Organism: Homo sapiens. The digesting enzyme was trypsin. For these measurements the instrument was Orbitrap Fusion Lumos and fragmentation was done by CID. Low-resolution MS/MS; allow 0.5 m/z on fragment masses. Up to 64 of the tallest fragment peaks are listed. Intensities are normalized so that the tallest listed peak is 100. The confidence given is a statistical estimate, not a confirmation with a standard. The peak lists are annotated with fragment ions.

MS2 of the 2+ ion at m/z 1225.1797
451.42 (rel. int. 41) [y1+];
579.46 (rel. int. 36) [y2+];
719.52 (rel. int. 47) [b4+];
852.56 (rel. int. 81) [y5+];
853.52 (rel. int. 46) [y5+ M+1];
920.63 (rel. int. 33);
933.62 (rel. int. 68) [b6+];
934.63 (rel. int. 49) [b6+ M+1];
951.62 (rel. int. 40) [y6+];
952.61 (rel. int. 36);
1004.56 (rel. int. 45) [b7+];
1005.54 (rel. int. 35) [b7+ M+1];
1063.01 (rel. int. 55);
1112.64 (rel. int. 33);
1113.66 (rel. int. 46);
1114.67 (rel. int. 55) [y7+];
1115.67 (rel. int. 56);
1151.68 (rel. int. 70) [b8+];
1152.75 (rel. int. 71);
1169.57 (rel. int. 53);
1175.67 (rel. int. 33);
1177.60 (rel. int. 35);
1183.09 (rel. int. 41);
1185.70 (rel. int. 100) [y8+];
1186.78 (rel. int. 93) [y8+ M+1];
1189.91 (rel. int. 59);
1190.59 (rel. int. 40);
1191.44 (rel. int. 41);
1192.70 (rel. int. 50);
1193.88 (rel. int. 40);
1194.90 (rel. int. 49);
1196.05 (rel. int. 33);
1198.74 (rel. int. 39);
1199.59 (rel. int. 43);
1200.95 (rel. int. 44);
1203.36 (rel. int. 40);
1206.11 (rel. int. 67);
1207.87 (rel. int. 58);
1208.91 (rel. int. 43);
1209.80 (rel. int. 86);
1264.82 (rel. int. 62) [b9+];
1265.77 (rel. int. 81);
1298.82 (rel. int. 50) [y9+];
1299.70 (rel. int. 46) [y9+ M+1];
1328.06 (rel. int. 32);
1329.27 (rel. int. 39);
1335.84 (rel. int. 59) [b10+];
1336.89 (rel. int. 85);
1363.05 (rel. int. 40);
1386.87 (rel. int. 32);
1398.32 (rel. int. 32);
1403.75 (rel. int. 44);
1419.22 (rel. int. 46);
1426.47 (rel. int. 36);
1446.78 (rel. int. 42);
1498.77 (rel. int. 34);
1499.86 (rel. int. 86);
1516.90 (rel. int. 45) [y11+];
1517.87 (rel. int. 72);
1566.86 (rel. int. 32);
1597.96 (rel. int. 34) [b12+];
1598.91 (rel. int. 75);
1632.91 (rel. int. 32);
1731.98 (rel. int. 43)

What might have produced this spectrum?
(+304.21)-VLSDVDAFIAYVGTDQK(+304.21) (confidence 99%)

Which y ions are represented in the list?
y1, y2, y5, y6, y7, y8, y9 and y11.

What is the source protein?
Exportin-5 (XPO5, Q9HAV4), residues 688 to 704.

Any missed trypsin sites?
Count: 0.